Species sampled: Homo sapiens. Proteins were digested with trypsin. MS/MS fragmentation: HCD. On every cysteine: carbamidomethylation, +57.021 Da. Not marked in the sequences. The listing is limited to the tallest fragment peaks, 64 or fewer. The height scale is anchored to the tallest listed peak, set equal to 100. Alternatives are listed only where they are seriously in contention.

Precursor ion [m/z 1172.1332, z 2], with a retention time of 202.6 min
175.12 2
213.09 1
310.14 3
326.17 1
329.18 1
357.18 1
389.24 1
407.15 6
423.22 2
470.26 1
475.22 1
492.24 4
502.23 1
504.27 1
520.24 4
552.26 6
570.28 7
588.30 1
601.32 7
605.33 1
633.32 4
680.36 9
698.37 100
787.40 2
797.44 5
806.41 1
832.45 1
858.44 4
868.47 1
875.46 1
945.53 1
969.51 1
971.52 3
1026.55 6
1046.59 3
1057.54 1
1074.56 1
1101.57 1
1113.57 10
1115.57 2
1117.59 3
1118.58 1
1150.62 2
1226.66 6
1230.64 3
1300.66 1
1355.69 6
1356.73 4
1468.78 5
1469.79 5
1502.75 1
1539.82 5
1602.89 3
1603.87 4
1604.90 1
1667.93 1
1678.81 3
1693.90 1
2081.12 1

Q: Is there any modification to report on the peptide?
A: Yes, the peptide carries carbamylation on K7.

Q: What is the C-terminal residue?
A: It is lysine (K).

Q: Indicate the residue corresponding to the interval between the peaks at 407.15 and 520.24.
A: A residue mass of 113.08, that of leucine or isoleucine (L/I), matches the observed gap of 113.09.

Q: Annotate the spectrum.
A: y6 698.37, y11 1113.57, y6-H2O 680.36, y5 601.32, int. PPDLE 552.26, y10 1026.55, b4 407.15, y13 1355.69, y12 1226.66, y7 797.44, y15 1539.82, y14 M+1 1469.79, y14 1468.78, a5 492.24, b5 520.24, b13-H2O 1356.73, b8-NH3 858.44, b6 633.32, b9-NH3 971.52, b10 1117.59, int. PPD 310.14, b7-NH3 787.40, int. PPDL 423.22, int. GTAV 329.18, y3 389.24, b5-H2O 502.23, int. PDL 326.17, int. AGDI 357.18, y4 504.27, b8 875.46, y9 969.51, y12-NH3^2+ 605.33, y16-NH3 1693.90, b12-NH3 1300.66, y8 868.47, int. PD 213.09

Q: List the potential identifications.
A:
1) YAGDIIK[Carbamyl]ALELSGTAVPPDLEK [0.98]

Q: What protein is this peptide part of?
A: Probable ATP-dependent RNA helicase DDX46 (DDX46, Q7L014), residues 730 to 751.

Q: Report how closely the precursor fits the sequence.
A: Calculated m/z: 1172.1257; error: +6.4 ppm.

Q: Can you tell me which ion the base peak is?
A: The identity of the m/z 698.37 peak is y6: the last 6 residues (PPDLEK), charge 1+.